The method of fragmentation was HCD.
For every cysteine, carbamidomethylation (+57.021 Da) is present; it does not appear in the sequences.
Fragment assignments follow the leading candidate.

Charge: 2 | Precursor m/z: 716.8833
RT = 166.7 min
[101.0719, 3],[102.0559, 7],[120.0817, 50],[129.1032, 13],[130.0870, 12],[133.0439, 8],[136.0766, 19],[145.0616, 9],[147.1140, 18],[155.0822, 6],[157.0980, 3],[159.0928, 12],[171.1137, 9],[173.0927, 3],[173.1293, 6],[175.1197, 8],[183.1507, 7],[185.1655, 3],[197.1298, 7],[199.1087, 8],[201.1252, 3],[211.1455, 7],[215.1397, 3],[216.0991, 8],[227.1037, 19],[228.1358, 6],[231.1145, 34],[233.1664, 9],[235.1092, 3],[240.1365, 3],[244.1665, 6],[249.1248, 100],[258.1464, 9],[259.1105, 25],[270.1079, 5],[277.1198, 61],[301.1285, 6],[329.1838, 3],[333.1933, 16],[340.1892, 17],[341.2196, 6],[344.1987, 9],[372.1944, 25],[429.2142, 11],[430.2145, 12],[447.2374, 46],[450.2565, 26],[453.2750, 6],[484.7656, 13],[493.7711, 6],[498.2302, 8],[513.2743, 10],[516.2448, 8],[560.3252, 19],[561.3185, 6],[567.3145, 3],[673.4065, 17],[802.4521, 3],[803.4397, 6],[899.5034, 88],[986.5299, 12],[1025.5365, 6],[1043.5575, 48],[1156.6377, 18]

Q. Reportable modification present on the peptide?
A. No, there is none to report.

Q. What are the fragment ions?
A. {"147.1140": "y1 +K", "333.1933": "y2 +W", "447.2374": "y3 +N", "560.3252": "y4 +I", "673.4065": "y5 +L", "802.4521": "y6 +E", "899.5034": "y7 +P", "450.2565": "y7^2", "493.7711": "y8^2 +S", "1043.5575": "y9 +G", "1156.6377": "y10 +L", "277.1198": "b2 +EF", "986.5299": "b9", "129.1032": "y1-H2O", "130.0870": "y1-NH3", "430.2145": "y3-NH3", "484.7656": "y8-H2O^2", "1025.5365": "y9-H2O", "513.2743": "y9-H2O^2", "259.1105": "b2-H2O", "372.1944": "b3-H2O", "429.2142": "b4-H2O", "516.2448": "b5-H2O", "102.0559": "a1", "249.1248": "a2", "145.0616": "internal-GS", "171.1137": "internal-LG", "199.1087": "internal-PE-CO", "227.1037": "internal-PE", "228.1358": "internal-IN", "240.1365": "internal-LGS-H2O", "258.1464": "internal-LGS", "301.1285": "internal-NW", "340.1892": "internal-PEL", "341.2196": "internal-LIN", "453.2750": "internal-PELI", "567.3145": "internal-PELIN", "120.0817": "immonium F", "159.0928": "immonium W"}

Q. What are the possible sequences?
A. EFLGSPELINWK (99%)

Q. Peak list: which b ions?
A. b2 and b9.